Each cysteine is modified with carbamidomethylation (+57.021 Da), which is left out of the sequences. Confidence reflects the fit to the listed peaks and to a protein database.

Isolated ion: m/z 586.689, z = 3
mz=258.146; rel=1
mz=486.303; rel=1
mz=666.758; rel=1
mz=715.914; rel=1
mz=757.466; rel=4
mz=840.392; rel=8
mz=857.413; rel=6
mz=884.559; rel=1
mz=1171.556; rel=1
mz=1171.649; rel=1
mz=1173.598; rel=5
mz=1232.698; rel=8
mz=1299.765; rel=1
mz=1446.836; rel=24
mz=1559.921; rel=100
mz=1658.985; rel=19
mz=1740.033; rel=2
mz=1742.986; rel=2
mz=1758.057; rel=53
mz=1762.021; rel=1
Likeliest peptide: VVIK[+86.0368]SNFKPSLLAQK (confidence 0.40)
Annotated peaks: y2-NH3 258.146, y8 884.559, y11 1232.698, b11 1299.765, y12 1446.836, y13 1559.921, y14 1658.985, parent 1758.057

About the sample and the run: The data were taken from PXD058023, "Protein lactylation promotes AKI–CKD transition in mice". The origin of the sample is Mus musculus. Recorded for this sample: material: kidney. Cleaved with trypsin. MS instrument: timsTOF Pro. Fragment m/z values are singly charged equivalents where a charge could be assigned, and as recorded otherwise.